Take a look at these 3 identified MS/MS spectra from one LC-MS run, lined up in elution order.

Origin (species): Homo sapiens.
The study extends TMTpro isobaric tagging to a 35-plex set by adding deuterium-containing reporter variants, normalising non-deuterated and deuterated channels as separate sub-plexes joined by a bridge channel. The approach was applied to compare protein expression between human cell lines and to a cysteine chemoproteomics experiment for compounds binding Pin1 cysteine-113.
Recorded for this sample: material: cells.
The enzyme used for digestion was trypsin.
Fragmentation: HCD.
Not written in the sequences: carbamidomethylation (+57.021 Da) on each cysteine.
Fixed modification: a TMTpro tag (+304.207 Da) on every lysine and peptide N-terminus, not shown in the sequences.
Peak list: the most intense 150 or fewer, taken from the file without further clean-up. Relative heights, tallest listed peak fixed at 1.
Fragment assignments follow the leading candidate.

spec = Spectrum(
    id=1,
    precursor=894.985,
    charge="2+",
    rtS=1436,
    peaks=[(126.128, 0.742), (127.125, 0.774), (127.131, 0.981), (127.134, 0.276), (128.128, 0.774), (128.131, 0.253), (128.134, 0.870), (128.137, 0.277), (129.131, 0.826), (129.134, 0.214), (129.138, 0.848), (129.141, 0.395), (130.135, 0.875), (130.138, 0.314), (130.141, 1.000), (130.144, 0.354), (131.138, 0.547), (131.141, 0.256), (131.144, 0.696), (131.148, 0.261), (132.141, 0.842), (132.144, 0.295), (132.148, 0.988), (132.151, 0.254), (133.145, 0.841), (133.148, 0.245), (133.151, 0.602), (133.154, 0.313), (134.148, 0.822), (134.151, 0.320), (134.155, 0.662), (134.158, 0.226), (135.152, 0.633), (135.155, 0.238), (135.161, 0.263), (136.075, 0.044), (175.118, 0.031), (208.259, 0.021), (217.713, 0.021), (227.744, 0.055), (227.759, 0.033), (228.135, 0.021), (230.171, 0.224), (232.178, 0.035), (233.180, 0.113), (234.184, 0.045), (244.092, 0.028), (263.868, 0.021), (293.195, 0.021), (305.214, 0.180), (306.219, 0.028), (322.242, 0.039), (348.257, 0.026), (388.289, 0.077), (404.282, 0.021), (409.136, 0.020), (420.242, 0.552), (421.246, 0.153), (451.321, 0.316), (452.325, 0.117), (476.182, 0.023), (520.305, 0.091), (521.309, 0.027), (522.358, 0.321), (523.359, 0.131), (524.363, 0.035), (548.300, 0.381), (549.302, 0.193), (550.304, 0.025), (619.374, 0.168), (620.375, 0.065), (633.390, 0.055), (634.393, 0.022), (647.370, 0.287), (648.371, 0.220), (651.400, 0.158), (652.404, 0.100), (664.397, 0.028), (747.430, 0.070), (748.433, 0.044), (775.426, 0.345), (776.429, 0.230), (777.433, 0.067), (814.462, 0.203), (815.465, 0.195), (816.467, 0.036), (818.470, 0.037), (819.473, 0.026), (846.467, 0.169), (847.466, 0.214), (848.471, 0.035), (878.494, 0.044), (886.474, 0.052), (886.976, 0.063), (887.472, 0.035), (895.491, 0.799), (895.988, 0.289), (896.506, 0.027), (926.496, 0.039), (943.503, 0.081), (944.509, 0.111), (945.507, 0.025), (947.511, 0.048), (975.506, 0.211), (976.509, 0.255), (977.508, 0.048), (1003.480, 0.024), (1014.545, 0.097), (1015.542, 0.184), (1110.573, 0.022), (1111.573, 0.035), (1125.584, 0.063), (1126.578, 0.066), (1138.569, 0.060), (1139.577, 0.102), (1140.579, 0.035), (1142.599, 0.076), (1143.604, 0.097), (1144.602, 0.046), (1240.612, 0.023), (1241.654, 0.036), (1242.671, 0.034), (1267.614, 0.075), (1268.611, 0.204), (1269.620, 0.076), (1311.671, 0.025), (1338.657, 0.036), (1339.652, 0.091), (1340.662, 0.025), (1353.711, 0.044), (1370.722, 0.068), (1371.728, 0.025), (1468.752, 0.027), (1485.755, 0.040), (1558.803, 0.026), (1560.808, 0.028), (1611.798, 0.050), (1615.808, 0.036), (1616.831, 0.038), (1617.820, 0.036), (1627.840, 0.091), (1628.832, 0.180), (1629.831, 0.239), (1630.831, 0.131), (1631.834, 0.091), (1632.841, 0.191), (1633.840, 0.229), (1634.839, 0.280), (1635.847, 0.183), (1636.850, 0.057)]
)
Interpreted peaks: y1 (451.321); y2 (522.358); y3 (651.400); y4 (814.462); y5 (943.503); y6 (1014.545); y7 (1142.599); b1 (420.242); b2 (548.300); b3 (647.370); b4 (775.426); b5 (846.467); b6 (975.506); b7 (1138.569); b8 (1267.614); b9 (1338.657); y3-H2O (633.390); y7-NH3 (1125.584); a2 (520.305); a3 (619.374); a4 (747.430); a5 (818.470); a6 (947.511); a7 (1110.573); precursor-NH3 2+ (886.474); internal QV (228.135); immonium Y (136.075); cleaved tag (305.214); reporter ion (126.128); reporter ion (127.125); reporter ion (127.131); reporter ion (127.134); reporter ion (128.128); reporter ion (128.131); reporter ion (128.134); reporter ion (128.137); reporter ion (129.131); reporter ion (129.134); reporter ion (129.138); reporter ion (129.141); reporter ion (130.135); reporter ion (130.138); reporter ion (130.141); reporter ion (130.144); reporter ion (131.138); reporter ion (131.141); reporter ion (131.144); reporter ion (131.148); reporter ion (132.141); reporter ion (132.144); reporter ion (132.148); reporter ion (132.151); reporter ion (133.145); reporter ion (133.148); reporter ion (133.151); reporter ion (133.154); reporter ion (134.148); reporter ion (134.151); reporter ion (134.155); reporter ion (134.158); reporter ion (135.152); reporter ion (135.155); reporter ion (135.161); cleaved tag isotope (306.219); b1 isotope (421.246); y1 isotope (452.325); a2 isotope (521.309); y2 isotope (523.359); y2 2nd isotope (524.363); b2 isotope (549.302); b2 2nd isotope (550.304); a3 isotope (620.375); y3-H2O isotope (634.393); b3 isotope (648.371); y3 isotope (652.404); a4 isotope (748.433); b4 isotope (776.429); b4 2nd isotope (777.433); y4 isotope (815.465); y4 2nd isotope (816.467); a5 isotope (819.473); precursor-NH3 2+ isotope (886.976); precursor-NH3 2+ 2nd isotope (887.472); b6 isotope (976.509); b6 2nd isotope (977.508); y7-NH3 isotope (1126.578); y7 isotope (1143.604); y7 2nd isotope (1144.602)
Ranked matches:
1) DQVQAEYEAK (prob. 0.99)
Mods: only the fixed ones
Theoretical neutral mass: 1787.9551 Da
Protein match: Sorting nexin-30 (SNX30, Q5VWJ9)
Precursor neutral mass: 1787.955 Da
Order not fixed by the main ion series: none

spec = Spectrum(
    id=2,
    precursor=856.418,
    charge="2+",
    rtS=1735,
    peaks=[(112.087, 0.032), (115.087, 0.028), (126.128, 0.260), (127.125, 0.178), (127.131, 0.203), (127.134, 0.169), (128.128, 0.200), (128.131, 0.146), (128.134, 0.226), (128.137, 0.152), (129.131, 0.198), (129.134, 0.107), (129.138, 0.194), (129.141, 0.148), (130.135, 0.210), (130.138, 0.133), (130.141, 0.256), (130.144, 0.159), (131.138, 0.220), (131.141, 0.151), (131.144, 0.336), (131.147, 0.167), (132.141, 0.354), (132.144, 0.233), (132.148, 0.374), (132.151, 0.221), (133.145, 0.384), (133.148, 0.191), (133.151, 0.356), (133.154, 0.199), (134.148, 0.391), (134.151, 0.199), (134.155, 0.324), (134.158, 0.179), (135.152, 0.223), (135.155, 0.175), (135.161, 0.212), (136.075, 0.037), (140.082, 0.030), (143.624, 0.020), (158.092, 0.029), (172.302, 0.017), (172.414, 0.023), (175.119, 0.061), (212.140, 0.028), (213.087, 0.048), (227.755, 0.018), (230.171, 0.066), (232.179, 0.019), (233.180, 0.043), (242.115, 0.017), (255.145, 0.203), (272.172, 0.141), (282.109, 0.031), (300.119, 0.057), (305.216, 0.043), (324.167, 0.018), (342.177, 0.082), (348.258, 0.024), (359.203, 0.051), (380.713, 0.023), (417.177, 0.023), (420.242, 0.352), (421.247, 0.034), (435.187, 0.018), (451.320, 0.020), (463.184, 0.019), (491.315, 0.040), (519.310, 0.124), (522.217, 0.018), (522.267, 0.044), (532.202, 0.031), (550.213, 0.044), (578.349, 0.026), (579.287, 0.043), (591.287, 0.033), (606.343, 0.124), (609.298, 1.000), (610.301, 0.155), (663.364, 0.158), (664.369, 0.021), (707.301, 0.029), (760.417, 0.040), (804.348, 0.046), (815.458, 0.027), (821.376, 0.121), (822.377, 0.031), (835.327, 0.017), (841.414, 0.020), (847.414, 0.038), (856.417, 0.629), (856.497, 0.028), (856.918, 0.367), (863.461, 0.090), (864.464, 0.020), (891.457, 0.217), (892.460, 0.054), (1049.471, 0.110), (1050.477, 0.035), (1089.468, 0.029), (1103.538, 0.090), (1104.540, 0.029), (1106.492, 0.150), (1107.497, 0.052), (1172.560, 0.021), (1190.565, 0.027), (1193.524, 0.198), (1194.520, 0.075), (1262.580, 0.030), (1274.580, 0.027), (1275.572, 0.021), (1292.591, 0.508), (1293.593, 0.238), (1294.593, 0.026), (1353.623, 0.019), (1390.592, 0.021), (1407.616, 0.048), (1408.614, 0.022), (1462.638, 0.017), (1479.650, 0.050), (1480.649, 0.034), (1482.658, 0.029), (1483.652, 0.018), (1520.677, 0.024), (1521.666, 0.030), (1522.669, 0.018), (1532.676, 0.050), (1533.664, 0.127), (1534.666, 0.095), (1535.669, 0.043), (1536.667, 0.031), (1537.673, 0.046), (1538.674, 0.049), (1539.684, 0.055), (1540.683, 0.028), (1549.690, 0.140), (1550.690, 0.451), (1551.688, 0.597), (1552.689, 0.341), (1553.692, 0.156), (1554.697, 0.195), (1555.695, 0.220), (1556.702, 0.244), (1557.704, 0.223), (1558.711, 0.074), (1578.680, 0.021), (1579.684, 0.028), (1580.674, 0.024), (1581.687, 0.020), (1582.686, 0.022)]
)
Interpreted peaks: y1 (175.119); y2 (272.172); y3 (359.203); y4 (522.267); y5 (609.298); y7 (821.376); y9 (1049.471); y10 (1106.492); y11 (1193.524); y12 (1292.591); b1 (420.242); b2 (519.310); b3 (606.343); b4 (663.364); b5 (760.417); b6 (891.457); b8 (1103.538); b9 (1190.565); b10 (1353.623); y1-NH3 (158.092); y2-NH3 (255.145); y3-NH3 (342.177); y5-H2O (591.287); y6-NH3 (707.301); y7-NH3 (804.348); y10-NH3 (1089.468); y12-H2O (1274.580); b9-H2O (1172.560); a2 (491.315); a3 (578.349); a6 (863.461); precursor-H2O 2+ (847.414); precursor 2+ (856.417); internal PD (213.087); internal SGP (242.115); internal PDS-H2O (282.109); internal PDS (300.119); internal SYSP (435.187); internal PDSY (463.184); internal PDSYS (550.213); immonium R-NH3 (112.087); immonium Y (136.075); cleaved tag (305.216); reporter ion (126.128); reporter ion (127.125); reporter ion (127.131); reporter ion (127.134); reporter ion (128.128); reporter ion (128.131); reporter ion (128.134); reporter ion (128.137); reporter ion (129.131); reporter ion (129.134); reporter ion (129.138); reporter ion (129.141); reporter ion (130.135); reporter ion (130.138); reporter ion (130.141); reporter ion (130.144); reporter ion (131.138); reporter ion (131.141); reporter ion (131.144); reporter ion (131.147); reporter ion (132.141); reporter ion (132.144); reporter ion (132.148); reporter ion (132.151); reporter ion (133.145); reporter ion (133.148); reporter ion (133.151); reporter ion (133.154); reporter ion (134.148); reporter ion (134.151); reporter ion (134.155); reporter ion (134.158); reporter ion (135.152); reporter ion (135.155); reporter ion (135.161); b1 isotope (421.247); y5 isotope (610.301); b4 isotope (664.369); y7 isotope (822.377); precursor 2+ isotope (856.918); a6 isotope (864.464); b6 isotope (892.460); y9 isotope (1050.477); b8 isotope (1104.540); y10 isotope (1107.497); y11 isotope (1194.520); y12 isotope (1293.593); y12 2nd isotope (1294.593)
Ranked matches:
1) DVSGPMPDSYSPR (prob. 0.99)
Mods: only the fixed ones
Theoretical neutral mass: 1710.8208 Da
Protein match: Valine--tRNA ligase (VARS1, P26640)
Precursor neutral mass: 1710.821 Da
Order not fixed by the main ion series: P7-D8

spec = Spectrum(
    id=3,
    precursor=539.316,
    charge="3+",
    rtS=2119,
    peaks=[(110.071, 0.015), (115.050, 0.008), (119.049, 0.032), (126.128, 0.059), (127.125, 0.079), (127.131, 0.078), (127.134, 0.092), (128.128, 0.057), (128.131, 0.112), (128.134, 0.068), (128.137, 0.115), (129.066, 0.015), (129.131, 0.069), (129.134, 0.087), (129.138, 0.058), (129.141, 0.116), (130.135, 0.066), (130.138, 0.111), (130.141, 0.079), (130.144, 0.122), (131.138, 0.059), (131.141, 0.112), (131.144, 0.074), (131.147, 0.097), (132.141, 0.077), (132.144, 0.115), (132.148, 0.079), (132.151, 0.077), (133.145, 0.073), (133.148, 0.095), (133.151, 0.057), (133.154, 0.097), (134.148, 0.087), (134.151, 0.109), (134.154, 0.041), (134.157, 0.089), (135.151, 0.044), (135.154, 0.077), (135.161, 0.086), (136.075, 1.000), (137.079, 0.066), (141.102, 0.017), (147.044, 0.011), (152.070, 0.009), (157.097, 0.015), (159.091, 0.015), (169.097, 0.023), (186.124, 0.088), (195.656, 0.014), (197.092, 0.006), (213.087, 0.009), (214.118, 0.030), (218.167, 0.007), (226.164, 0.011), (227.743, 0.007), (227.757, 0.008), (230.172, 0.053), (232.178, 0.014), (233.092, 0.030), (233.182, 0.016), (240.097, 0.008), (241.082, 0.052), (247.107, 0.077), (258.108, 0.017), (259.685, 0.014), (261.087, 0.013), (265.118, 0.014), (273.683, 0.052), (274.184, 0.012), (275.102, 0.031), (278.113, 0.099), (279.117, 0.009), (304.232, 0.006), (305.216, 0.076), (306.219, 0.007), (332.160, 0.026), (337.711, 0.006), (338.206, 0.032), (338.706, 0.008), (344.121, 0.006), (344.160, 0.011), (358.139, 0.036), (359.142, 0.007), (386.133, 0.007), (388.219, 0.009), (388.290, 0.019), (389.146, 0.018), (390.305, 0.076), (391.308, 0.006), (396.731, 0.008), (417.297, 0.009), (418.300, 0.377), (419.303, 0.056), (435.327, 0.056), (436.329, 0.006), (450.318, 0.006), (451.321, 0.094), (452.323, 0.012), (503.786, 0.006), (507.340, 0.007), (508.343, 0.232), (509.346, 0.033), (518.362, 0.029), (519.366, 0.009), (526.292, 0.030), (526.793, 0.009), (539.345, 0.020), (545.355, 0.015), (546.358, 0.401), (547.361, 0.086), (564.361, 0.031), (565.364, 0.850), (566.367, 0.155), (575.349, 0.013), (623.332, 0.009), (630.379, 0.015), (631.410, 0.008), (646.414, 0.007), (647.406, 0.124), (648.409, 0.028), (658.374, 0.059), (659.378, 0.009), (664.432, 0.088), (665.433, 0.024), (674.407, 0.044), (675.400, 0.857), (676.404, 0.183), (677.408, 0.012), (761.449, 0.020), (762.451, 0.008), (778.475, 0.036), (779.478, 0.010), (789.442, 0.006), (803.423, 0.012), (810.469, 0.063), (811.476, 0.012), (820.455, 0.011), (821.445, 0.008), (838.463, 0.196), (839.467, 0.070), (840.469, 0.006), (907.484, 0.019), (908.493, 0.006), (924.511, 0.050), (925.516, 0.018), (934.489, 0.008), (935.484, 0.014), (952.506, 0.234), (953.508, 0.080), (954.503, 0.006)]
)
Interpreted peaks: y1 (451.321); y1 2+ (226.164); y2 (508.343); y3 (565.364); y4 (664.432); y5 (778.475); b1 (418.300); b2 (546.358); b3 (675.400); b4 (838.463); b5 (952.506); y5-NH3 (761.449); y6-NH3 (924.511); b3-NH3 (658.374); b4-H2O (820.455); b4-NH3 (821.445); b5-H2O (934.489); b5-NH3 (935.484); a1 (390.305); a2 (518.362); a3 (647.406); a4 (810.469); internal GG (115.050); internal VG (157.097); internal NV-CO (186.124); internal NV (214.118); internal QE-H2O (240.097); internal QE (258.108); internal YN (278.113); immonium Y (136.075); cleaved tag (305.216); reporter ion (126.128); reporter ion (127.125); reporter ion (127.131); reporter ion (127.134); reporter ion (128.128); reporter ion (128.131); reporter ion (128.134); reporter ion (128.137); reporter ion (129.131); reporter ion (129.134); reporter ion (129.138); reporter ion (129.141); reporter ion (130.135); reporter ion (130.138); reporter ion (130.141); reporter ion (130.144); reporter ion (131.138); reporter ion (131.141); reporter ion (131.144); reporter ion (131.147); reporter ion (132.141); reporter ion (132.144); reporter ion (132.148); reporter ion (132.151); reporter ion (133.145); reporter ion (133.148); reporter ion (133.151); reporter ion (133.154); reporter ion (134.148); reporter ion (134.151); reporter ion (134.154); reporter ion (134.157); reporter ion (135.151); reporter ion (135.154); reporter ion (135.161); immonium Y isotope (137.079); internal YN isotope (279.117); cleaved tag isotope (306.219); a1 isotope (391.308); b1 isotope (419.303); y1 isotope (452.323); y2 isotope (509.346); a2 isotope (519.366); b2 isotope (547.361); y3 isotope (566.367); a3 isotope (648.409); b3-NH3 isotope (659.378); y4 isotope (665.433); b3 isotope (676.404); b3 2nd isotope (677.408); y5-NH3 isotope (762.451); y5 isotope (779.478); a4 isotope (811.476); b4 isotope (839.467); b4 2nd isotope (840.469); y6-NH3 isotope (925.516); b5 isotope (953.508); b5 2nd isotope (954.503)
Ranked matches:
1) LQEYNVGGK (prob. 0.99)
Mods: only the fixed ones
Theoretical neutral mass: 1614.9227 Da
Protein match: Large proline-rich protein BAG6 (BAG6, P46379)
Precursor neutral mass: 1614.926 Da
Order not fixed by the main ion series: none